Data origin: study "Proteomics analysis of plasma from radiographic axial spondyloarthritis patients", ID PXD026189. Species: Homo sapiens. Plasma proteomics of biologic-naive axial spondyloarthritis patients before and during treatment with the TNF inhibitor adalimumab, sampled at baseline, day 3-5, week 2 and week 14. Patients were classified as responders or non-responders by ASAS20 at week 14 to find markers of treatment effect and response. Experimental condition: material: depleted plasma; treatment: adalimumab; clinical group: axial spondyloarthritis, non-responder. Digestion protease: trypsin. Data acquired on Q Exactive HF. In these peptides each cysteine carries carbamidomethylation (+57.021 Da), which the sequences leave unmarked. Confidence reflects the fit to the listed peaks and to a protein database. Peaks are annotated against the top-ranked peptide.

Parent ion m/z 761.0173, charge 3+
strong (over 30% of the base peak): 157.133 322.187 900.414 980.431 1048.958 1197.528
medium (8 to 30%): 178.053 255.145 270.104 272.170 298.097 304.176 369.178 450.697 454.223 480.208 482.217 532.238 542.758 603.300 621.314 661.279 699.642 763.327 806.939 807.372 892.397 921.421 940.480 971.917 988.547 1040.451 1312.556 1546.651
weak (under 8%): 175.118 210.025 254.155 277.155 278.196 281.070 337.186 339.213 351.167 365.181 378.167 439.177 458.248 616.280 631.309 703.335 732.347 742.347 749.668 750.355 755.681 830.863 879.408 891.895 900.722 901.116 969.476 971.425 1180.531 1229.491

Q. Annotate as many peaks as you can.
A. 175.118 y1 | 272.170 y2 | 458.248 y3 | 621.314 y4 | 750.355 y5 | 807.372 y6 | 921.421 y7 | 1197.528 y9 | 1312.556 y10 | 1546.651 y12 | 900.414 y14^2 | 980.431 y15^2 | 1048.958 y16^2 | 699.642 y16^3 | 322.187 b3 | 482.217 b4 | 969.476 b8 | 542.758 b9^2 | 830.863 b14^2 | 255.145 y2-NH3 | 603.300 y4-H2O | 732.347 y5-H2O | 891.895 y14-NH3^2 | 971.425 y15-H2O^2 | 971.917 y15-NH3^2 | 1040.451 y16-NH3^2 | 304.176 b3-H2O | 157.133 a2 | 454.223 a4 | 298.097 int(HC) | 892.397 y14-NH3^2 iso1

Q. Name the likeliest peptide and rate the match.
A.
1. AIHCPRPHDFENGEYWPR (99%)